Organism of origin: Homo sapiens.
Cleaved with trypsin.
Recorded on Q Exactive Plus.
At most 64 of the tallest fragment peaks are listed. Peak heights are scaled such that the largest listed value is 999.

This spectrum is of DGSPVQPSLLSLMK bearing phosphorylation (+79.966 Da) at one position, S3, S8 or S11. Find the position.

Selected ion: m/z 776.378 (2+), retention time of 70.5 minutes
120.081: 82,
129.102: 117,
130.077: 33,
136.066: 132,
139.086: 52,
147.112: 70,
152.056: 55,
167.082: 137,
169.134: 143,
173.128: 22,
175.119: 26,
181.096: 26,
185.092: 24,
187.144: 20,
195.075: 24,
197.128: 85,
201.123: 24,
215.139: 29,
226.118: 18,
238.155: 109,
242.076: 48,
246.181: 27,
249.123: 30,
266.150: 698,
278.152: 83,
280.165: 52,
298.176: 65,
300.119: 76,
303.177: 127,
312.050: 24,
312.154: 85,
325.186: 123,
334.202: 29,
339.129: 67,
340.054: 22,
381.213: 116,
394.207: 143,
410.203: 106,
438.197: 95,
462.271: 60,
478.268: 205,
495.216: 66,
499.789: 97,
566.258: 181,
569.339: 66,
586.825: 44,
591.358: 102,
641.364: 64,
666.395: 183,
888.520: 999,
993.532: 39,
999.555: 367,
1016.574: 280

The ion evidence from b3 at 340.054, y8 at 888.520 and y9 at 1016.574 matches a modified S3 and not a modification on S8. A modification at S3 accounts for y4 at 478.268, y8 at 888.520 and y9 at 1016.574, whereas one at S11 does not. Answer: S3 (DGS[Phospho]PVQPSLLSLMK).

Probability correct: 0.99
Fragment matches:
y8	888.52
y9-NH3	999.56
y9	1016.57
y4	478.27
b6-H3PO4	566.26
int(PV-CO)	169.13
int(PS-H2O)	167.08
int(PVQ)	325.19
y1-H2O	129.10
y9-H2O++	499.79
b5-H3PO4	438.20
int(PV)	197.13
y2	278.15
y1	147.11
b4-H3PO4	339.13
int(PSL)	298.18
y12-H3PO4++	641.36
int(PSL-H2O)	280.17
b3-H3PO4	242.08
int(PS)	185.09
int(SL)	201.12
b3	340.05
int(SL-CO)	173.13
int(QP)	226.12